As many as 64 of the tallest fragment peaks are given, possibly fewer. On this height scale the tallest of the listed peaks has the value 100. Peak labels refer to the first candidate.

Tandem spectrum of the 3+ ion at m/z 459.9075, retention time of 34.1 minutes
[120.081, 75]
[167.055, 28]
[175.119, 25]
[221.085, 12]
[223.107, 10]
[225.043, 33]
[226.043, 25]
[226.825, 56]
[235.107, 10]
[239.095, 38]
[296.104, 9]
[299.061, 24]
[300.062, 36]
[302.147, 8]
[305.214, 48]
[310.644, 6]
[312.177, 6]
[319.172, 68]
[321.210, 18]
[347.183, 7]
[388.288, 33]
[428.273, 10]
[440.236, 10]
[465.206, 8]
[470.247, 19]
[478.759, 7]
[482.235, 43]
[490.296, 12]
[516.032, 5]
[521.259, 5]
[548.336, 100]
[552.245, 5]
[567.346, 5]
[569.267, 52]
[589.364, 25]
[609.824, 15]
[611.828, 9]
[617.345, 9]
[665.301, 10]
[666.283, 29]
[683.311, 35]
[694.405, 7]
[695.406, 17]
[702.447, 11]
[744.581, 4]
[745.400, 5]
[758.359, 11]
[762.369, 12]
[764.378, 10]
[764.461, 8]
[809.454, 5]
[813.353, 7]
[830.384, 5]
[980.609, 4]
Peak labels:
mz,ion
175.119,y1
319.172,y3
482.235,y4
569.267,y5
683.311,y6
830.384,y7
548.336,b2
695.406,b3
809.454,b4
302.147,y3-17
465.206,y4-17
552.245,y5-17
665.301,y6-18
666.283,y6-17
813.353,y7-17
120.081,immonium F
305.214,cleaved tag
Proposed peptides:
1. K[TMTpro]DFNSYGSR: highly likely
2. [TMTpro]-KDFNSYGSR: less likely
Localization is not certain.
PTMs: a TMTpro tag on K1 | Precursor mass error: -0.2 ppm | Bonds covered: 6 of 8

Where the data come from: Protease used: trypsin. Mass spectrometer used: Orbitrap Fusion Lumos.